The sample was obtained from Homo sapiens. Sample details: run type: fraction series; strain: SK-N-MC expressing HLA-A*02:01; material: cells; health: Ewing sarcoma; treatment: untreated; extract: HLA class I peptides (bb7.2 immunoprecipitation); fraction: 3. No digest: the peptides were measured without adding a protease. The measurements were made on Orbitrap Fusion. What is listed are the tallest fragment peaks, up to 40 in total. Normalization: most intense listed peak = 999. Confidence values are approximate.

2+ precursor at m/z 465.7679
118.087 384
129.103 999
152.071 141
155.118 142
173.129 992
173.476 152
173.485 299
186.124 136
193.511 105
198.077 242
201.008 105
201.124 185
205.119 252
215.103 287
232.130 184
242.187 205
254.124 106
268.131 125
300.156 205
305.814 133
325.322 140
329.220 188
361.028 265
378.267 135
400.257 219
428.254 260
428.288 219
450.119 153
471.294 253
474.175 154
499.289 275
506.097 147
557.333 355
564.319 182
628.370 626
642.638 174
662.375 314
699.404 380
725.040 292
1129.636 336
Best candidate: SLKVEAANV
Confidence: 99%
Mods: none
Chemical formula: C40H71N11O14
Matched intensity: 41%
Backbone bonds with an ion: 7 of 8
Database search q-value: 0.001
Taxon: Homo sapiens
Precursor neutral mass: 929.521 Da
Order not shown by the fragments: S1-L2
Identified fragments:
118.087 384 y1
129.103 999 n/a
152.071 141 n/a
155.118 142 n/a
173.129 992 a2
173.476 152 n/a
173.485 299 n/a
186.124 136 n/a
193.511 105 n/a
198.077 242 n/a
201.008 105 n/a
201.124 185 b2
205.119 252 n/a
215.103 287 y2-NH3
232.130 184 y2
242.187 205 n/a
254.124 106 n/a
268.131 125 n/a
300.156 205 int. VEA
305.814 133 n/a
325.322 140 n/a
329.220 188 b3
361.028 265 n/a
378.267 135 n/a
400.257 219 n/a
428.254 260 int. KVEA
428.288 219 b4
450.119 153 n/a
471.294 253 n/a
474.175 154 n/a
499.289 275 n/a
506.097 147 n/a
557.333 355 b5
564.319 182 n/a
628.370 626 b6
642.638 174 n/a
662.375 314 n/a
699.404 380 b7
725.040 292 n/a
1129.636 336 n/a